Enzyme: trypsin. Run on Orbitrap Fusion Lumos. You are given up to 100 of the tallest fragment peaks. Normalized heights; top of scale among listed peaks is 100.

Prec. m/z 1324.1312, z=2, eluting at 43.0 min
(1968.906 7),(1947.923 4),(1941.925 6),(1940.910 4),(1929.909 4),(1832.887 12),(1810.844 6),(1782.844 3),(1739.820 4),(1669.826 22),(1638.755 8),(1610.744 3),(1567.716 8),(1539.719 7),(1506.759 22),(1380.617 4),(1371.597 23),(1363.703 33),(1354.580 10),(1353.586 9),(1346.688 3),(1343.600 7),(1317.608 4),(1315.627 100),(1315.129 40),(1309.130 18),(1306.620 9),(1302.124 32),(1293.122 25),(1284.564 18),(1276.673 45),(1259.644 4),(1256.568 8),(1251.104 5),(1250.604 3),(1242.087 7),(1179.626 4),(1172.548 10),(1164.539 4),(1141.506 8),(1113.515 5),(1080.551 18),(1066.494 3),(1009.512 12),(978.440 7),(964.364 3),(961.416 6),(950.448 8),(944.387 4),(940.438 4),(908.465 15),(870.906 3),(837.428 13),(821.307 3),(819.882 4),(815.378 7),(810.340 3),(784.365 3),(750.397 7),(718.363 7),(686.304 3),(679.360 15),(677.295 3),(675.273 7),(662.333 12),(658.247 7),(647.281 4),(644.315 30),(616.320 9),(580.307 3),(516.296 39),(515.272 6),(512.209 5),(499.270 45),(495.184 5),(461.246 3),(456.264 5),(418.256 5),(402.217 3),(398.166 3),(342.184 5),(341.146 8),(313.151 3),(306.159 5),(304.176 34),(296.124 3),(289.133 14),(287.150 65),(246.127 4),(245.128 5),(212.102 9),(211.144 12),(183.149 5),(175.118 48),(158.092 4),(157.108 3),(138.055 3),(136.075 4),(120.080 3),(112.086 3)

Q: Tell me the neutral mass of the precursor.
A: 2646.248 Da, obtained as 2 × (m/z − 1.00728).

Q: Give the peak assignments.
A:
112.09 → immonium R-NH3
120.08 → immonium F
136.08 → immonium Y
157.11 → y1-H2O
158.09 → y1-NH3
175.12 → y1
183.15 → internal PI-CO
211.14 → internal PI
212.10 → internal PN
287.15 → b2-NH3
289.13 → y2-NH3
304.18 → b2
306.16 → y2
341.15 → internal PNE
342.18 → internal PLM
398.17 → internal PNEG
402.22 → y3-NH3
499.27 → y4-NH3
512.21 → internal PNEGN
515.27 → b4
516.30 → y4
616.32 → a5
644.32 → b5
662.33 → y5-NH3
675.27 → internal PNEGNY
679.36 → y5
750.40 → y6
784.37 → b13^2
815.38 → b7
819.88 → b14^2
837.43 → y7
908.47 → y8
940.44 → b17-H2O^2
950.45 → a8
961.42 → b8-NH3
978.44 → b8
1009.51 → y9
1066.49 → b19^2
1080.55 → y10
1113.52 → a9
1141.51 → b9
1172.55 → y21^2
1242.09 → y22-NH3^2
1250.60 → y22^2
1251.10 → y22^2 M+1
1315.13 → precursor-H2O^2
1315.63 → precursor-NH3^2
1506.76 → y14
1539.72 → a13
1567.72 → b13
1638.76 → b14
1669.83 → y15
1782.84 → a16
1810.84 → b16
1832.89 → y16
1929.91 → y17-NH3
1940.91 → a18
1941.93 → a18 M+1
1968.91 → b18

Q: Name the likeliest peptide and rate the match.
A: FRPNEGNYYESPIATASAYPLMR
Match confidence: 99%
Close rivals: -

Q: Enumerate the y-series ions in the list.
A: y1, y2, y4, y5, y6, y7, y8, y9, y10, y14, y15, y16, y21 and y22.

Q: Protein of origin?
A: RagB/SusD family nutrient uptake outer membrane protein (CLI71_09520, A0A2A6ECQ6), residues 389 to 411.

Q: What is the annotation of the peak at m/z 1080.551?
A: The peak at m/z 1080.551 belongs to y10, i.e. the last 10 residues (ATASAYPLMR), charge 1+.

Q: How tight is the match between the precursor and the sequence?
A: m/z (calc) = 1324.1341; error = -2.2 ppm.